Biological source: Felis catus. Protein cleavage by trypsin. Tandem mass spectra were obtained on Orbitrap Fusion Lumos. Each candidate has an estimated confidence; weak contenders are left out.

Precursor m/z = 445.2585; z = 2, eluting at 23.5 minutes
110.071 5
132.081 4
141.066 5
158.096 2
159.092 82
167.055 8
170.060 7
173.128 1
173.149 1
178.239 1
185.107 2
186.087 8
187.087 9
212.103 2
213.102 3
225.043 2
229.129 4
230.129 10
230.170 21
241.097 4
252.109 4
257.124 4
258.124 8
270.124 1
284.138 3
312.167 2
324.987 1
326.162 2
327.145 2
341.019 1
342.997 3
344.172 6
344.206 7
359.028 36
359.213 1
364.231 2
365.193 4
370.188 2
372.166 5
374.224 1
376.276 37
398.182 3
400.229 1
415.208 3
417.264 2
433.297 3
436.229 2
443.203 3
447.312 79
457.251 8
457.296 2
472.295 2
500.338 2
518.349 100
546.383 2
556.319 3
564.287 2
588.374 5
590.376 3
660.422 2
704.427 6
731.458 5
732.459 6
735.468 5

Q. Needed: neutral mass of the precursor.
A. The expression (m/z − 1.00728) × 2 evaluates to 888.502 Da.

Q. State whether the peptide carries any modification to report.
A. Yes, report a TMT 6/10/11-plex tag on K7.

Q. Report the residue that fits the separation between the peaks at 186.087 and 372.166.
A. The residue matching the gap of 186.079 is tryptophan (W), residue mass 186.079.

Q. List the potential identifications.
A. GGAWAAK(tmt) (confidence 85%)

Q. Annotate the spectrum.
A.
- 159.09: imm(W)
- 186.09: b3+
- 230.13: int AW-CO
- 230.17: whole tag
- 258.12: int AW
- 344.17: a4+
- 344.21: y4-NH3++
- 372.17: b4+
- 376.28: y1+
- 415.21: a5+
- 443.20: b5+
- 447.31: y2+
- 500.34: y3-H2O+
- 518.35: y3+
- 704.43: y4+

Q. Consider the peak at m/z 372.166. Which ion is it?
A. m/z 372.166 is identified as b4+, representing the first 4 residues (GGAW), charge 1+.

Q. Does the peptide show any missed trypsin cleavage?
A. No site was missed.

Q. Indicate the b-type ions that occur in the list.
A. b3, b4 and b5.